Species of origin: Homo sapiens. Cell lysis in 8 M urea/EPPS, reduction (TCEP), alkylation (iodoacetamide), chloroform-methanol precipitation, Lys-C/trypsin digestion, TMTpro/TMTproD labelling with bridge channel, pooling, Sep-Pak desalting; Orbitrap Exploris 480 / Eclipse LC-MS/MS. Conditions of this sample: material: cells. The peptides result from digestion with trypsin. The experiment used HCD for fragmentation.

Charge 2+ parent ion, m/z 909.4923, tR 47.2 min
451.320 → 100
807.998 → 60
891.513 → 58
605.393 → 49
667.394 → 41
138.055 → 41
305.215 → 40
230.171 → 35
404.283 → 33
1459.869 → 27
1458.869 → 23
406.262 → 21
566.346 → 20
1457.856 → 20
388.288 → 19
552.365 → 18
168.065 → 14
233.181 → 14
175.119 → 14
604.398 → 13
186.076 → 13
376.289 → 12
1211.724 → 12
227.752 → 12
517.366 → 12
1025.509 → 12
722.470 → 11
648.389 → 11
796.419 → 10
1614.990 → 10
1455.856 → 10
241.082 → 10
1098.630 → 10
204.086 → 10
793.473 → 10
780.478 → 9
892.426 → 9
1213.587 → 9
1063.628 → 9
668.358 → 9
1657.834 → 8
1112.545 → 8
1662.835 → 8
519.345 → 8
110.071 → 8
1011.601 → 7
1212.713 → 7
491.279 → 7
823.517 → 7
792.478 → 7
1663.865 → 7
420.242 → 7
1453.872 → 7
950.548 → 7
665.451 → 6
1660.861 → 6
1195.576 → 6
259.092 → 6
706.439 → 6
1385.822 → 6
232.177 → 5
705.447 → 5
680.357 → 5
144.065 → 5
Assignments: y(1) = 451.320; y(3) = 605.393; y(4) = 706.439; y(5) = 793.473; b(1) = 406.262; b(2) = 519.345; b(3) = 648.389; b(6) = 1025.509; b(7) = 1112.545; b(8) = 1213.587; b(8)-H2O = 1195.576; tag ion = 305.215
Call: [+304.2071]-TIEFDDSTPGK[+304.2071]
Confidence in the match: almost certain
Other candidates: none
Share of listed intensity explained: 27% | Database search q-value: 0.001 | Protein's organism: Homo sapiens | Measured neutral mass: 1816.970 Da | Peptide ends: one end was not made by the enzyme